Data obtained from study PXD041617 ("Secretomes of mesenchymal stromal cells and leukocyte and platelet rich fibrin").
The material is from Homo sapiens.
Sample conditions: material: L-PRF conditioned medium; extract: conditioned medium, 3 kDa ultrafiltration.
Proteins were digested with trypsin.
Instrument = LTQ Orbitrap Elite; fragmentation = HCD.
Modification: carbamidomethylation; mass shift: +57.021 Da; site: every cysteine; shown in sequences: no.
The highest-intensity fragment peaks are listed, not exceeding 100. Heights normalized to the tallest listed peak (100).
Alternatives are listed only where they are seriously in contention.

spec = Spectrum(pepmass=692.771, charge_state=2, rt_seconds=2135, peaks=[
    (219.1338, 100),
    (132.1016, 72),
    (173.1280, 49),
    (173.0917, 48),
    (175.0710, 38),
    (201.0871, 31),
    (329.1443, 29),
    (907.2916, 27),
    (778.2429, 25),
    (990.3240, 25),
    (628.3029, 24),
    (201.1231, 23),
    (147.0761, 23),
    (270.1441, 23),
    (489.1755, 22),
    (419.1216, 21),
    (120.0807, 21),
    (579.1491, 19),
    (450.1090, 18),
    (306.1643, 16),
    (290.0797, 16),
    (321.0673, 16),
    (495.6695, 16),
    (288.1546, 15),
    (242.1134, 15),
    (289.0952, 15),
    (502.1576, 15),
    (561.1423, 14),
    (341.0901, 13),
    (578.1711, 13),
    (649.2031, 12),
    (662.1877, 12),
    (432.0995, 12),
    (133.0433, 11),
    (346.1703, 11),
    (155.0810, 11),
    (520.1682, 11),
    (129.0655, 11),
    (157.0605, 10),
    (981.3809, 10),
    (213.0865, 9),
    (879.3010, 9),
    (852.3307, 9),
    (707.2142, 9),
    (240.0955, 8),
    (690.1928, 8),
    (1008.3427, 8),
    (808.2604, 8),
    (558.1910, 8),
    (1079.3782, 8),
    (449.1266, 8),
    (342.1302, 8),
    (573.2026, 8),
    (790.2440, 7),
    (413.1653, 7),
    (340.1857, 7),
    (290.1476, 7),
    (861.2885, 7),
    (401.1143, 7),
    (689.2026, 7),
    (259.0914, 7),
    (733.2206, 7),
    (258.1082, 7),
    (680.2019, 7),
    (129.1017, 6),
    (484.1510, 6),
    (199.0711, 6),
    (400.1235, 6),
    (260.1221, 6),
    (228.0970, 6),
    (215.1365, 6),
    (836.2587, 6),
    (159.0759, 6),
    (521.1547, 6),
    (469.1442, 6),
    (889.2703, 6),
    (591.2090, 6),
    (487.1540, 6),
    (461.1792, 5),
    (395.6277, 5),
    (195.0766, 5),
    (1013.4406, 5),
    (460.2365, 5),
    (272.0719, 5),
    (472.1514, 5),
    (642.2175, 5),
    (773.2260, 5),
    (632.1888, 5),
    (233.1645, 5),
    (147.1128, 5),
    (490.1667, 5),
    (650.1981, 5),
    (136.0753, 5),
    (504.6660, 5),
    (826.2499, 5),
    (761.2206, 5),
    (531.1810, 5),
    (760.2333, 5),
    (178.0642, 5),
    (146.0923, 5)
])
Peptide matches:
#1 AEQCCEETASSI, 99%
Modified residues: only the fixed ones
Formula: C52H85N15O25S2
Calculated monoisotopic mass: 1383.5282 Da
Intensity explained: 50%
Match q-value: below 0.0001
Measured neutral mass: 1383.527 Da
Peak labels:
219.1338  y2+
132.1016  y1+
173.0917  a2+
201.0871  b2+
329.1443  b3+
907.2916  b7+
778.2429  b6+
990.3240  b8-H2O+
201.1231  y2-H2O+
489.1755  b4+
419.1216  int. CEE
579.1491  int. CCEE
450.1090  int. CCE
306.1643  y3+
288.1546  y3-H2O+
242.1134  int. TAS-H2O
578.1711  int. EQCC
649.2031  b5+
432.0995  int. CCE-H2O
133.0433  imm. C(cam)
520.1682  int. CEET
879.3010  a7+
1008.3427  b8+
1079.3782  b9+
449.1266  int. QCC
401.1143  int. CEE-H2O
260.1221  int. TAS
889.2703  b7-H2O+
461.1792  a4+
460.2365  y5-H2O+
472.1514  b4-NH3+
632.1888  b5-NH3+
761.2206  b6-NH3+
760.2333  b6-H2O+